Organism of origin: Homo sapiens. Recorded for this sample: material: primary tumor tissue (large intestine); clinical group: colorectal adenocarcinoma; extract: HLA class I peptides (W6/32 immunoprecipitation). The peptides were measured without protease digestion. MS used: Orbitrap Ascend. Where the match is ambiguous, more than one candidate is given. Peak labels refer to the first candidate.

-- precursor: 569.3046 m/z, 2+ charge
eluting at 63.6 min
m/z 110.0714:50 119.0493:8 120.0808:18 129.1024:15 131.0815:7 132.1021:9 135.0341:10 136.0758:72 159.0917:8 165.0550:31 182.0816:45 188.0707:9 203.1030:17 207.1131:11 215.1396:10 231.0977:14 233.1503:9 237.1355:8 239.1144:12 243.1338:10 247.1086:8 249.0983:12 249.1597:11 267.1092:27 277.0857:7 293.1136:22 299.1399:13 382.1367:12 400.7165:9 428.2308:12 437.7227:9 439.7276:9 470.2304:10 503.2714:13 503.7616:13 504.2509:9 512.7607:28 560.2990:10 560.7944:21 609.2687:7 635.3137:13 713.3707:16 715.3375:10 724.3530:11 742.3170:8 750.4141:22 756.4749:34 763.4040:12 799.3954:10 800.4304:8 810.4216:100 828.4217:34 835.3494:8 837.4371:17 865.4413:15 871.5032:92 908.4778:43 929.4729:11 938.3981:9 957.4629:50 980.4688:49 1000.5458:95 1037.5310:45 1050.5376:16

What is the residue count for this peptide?
Residues: 9.

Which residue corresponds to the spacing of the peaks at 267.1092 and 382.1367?
A difference of 115.0275 is observed; it matches aspartate (D), residue mass 115.0269.

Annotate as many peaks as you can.
132.1021 y1 +L, 756.4749 y6, 871.5032 y7 +D, 1000.5458 y8 +E, 267.1092 b2 +HE, 382.1367 b3 +D, 609.2687 b5 +NL, 439.7276 b7(2+) +LR, 503.7616 b8(2+) +Q, 243.1338 y2-17, 249.0983 b2-18, 239.1144 a2, 560.2990 parent-18(2+), 560.7944 parent-17(2+), 110.0714 imm H

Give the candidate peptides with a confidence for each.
{"HEDNLLRQL": "very high"}

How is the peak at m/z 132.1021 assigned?
It is y1 at m/z 132.1021: the last residue (L), charge 1+.

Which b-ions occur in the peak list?
b2, b3, b5, b7 and b8.

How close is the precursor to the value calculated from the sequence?
The theoretical m/z is 569.3042, which gives an error of +0.7 ppm.